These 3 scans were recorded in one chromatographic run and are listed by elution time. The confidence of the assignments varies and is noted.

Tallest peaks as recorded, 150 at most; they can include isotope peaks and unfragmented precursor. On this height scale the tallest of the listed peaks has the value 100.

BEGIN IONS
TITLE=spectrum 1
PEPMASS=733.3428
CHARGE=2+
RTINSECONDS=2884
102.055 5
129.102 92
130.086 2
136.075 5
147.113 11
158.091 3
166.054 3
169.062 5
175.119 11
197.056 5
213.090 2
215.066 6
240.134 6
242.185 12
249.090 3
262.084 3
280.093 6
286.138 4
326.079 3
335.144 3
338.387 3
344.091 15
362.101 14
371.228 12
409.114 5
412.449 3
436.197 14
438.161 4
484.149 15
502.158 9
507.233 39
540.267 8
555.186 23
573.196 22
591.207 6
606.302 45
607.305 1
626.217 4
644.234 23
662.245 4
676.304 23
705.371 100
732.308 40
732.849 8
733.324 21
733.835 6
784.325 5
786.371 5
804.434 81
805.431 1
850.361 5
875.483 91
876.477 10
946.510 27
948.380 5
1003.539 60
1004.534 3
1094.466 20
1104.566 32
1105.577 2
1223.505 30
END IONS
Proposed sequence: [Acetyl]-GDM[Oxidation]TGAAVVVATC[Carbamidomethyl]R (tentative)
Matched peaks:
| m/z | ion |
|---|---|
| 175.119 | y1 +R |
| 436.197 | y3 +TC[Carbamidomethyl] |
| 507.233 | y4 +A |
| 606.302 | y5 +V |
| 705.371 | y6 +V |
| 804.434 | y7 +V |
| 875.483 | y8 +A |
| 946.510 | y9 +A |
| 1003.539 | y10 +G |
| 215.066 | b2 +[Acetyl]-GD |
| 362.101 | b3 +M[Oxidation] |
| 591.207 | b6 +TGA |
| 662.245 | b7 +A |
| 158.091 | y1-NH3 |
| 197.056 | b2-H2O |
| 344.091 | b3-H2O |
| 502.158 | b5-H2O |
| 573.196 | b6-H2O |
| 644.234 | b7-H2O |
| 249.090 | int. M[Oxidation]T |
| 262.084 | int. TC[Carbamidomethyl] |
| 371.228 | int. VVAT |
| 607.305 | y5+i |
| 805.431 | y7+i |
| 1004.534 | y10+i |

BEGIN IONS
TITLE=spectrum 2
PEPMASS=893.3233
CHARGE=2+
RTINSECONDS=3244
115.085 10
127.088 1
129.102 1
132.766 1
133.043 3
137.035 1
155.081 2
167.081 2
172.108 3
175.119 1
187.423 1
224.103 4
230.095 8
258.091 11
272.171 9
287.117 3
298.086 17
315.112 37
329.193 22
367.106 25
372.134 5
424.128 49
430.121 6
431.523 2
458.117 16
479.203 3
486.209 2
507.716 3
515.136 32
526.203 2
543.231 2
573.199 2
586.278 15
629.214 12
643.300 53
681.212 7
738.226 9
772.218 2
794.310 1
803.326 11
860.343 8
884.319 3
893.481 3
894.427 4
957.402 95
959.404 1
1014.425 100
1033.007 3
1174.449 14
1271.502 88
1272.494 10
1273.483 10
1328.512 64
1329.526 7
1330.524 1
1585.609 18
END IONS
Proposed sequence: C[Pyro-carbamidomethyl]GPC[Carbamidomethyl]GPC[Carbamidomethyl]GPGC[Carbamidomethyl]GPC[Carbamidomethyl]GPR (leaning)
Matched peaks:
| m/z | ion |
|---|---|
| 175.119 | y1 +R |
| 272.171 | y2 +P |
| 329.193 | y3 +G |
| 586.278 | y5 +PC[Carbamidomethyl] |
| 643.300 | y6 +G |
| 803.326 | y7 +C[Carbamidomethyl] |
| 860.343 | y8 +G |
| 957.402 | y9 +P |
| 479.203 | y9^2 |
| 1014.425 | y10 +G |
| 507.716 | y10^2 |
| 1174.449 | y11 +C[Carbamidomethyl] |
| 1271.502 | y12 +P |
| 1328.512 | y13 +G |
| 1585.609 | y15 +PC[Carbamidomethyl] |
| 298.086 | b3 +C[Pyro-carbamidomethyl]GP |
| 458.117 | b4 +C[Carbamidomethyl] |
| 515.136 | b5 +G |
| 772.218 | b7 +PC[Carbamidomethyl] |
| 430.121 | a4 |
| 884.319 | parent-H2O^2 |
| 127.088 | int. GP-CO |
| 155.081 | int. GP |
| 230.095 | int. PC[Carbamidomethyl]-CO |
| 258.091 | int. PC[Carbamidomethyl] |
| 315.112 | int. GPC[Carbamidomethyl] |
| 372.134 | int. GPC[Carbamidomethyl]G |
| 629.214 | int. PC[Carbamidomethyl]GPC[Carbamidomethyl]G |
| 133.043 | immonium C(cam) |
| 1329.526 | y13+i |
| 1330.524 | y13+2i |

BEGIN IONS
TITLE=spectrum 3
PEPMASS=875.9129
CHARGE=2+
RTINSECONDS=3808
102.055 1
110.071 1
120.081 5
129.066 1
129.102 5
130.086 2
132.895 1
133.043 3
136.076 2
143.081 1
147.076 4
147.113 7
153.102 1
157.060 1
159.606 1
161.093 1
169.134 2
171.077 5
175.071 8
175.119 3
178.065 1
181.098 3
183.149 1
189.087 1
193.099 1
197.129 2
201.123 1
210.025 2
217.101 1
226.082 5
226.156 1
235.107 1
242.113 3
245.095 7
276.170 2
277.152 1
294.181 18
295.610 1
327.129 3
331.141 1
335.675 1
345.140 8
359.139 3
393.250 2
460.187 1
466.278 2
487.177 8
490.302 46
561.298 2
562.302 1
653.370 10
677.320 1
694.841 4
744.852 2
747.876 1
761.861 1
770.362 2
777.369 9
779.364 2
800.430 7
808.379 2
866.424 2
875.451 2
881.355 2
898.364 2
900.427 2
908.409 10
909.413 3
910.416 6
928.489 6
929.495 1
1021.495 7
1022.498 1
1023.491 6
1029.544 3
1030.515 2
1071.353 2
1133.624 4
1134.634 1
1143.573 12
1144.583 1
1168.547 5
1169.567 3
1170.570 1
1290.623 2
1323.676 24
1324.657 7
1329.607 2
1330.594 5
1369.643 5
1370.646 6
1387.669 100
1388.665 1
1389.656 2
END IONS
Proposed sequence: SSSTPM[Oxidation]NTQFYPVFK via the M+1 peak (fairly confident)
Bond coverage: 13 of 14
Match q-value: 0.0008
Stretches of unproven order: none
Matched peaks:
| m/z | ion |
|---|---|
| 147.113 | y1 +K |
| 294.181 | y2 +F |
| 393.250 | y3 +V |
| 490.302 | y4 +P |
| 653.370 | y5 +Y |
| 800.430 | y6 +F |
| 928.489 | y7 +Q |
| 1029.544 | y8 +T |
| 1143.573 | y9 +N |
| 1290.623 | y10 +M[Oxidation] |
| 1387.669 | y11 +P |
| 744.852 | y12^2 +T |
| 175.071 | b2 +SS |
| 129.102 | y1-H2O |
| 130.086 | y1-NH3 |
| 276.170 | y2-H2O |
| 277.152 | y2-NH3 |
| 1323.676 | y11-CH4SO |
| 1369.643 | y11-H2O |
| 1370.646 | y11-NH3 |
| 779.364 | y13-H2O^2 |
| 157.060 | b2-H2O |
| 345.140 | b4-H2O |
| 147.076 | a2 |
| 161.093 | int. ST-CO |
| 169.134 | int. PV-CO |
| 171.077 | int. ST-H2O |
| 189.087 | int. ST |
| 197.129 | int. PV |
| 217.101 | int. PM[Oxidation]-CO |
| 245.095 | int. PM[Oxidation] |
| 359.139 | int. PM[Oxidation]N |
| 460.187 | int. TPM[Oxidation]N |
| 120.081 | immonium F |
| 136.076 | immonium Y |
| 929.495 | y7+i |
| 1144.583 | y9+i |
| 1388.665 | y11+i |

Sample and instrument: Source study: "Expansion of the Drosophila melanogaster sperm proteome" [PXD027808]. The specimen is from Drosophila melanogaster. Proteomic analysis of sperm isolated from seminal vesicles of Drosophila melanogaster males to expand the sperm proteome. Sperm came from 7-day-old virgin and mated males, about 300 males pooled per replicate, with two biological replicates per condition planned. Sperm in LDS buffer with reducing agent, 1D SDS-PAGE, in-gel trypsin digestion; nano C18 EASY-spray column, 120 min acetonitrile gradient; Q Exactive, data-dependent Top 20 MS/MS. Sample conditions: strain: w1118; material: sperm from seminal vesicles; time: 7 days old; medium: cornmeal medium. The enzyme used for digestion was trypsin. Acquired on Q Exactive.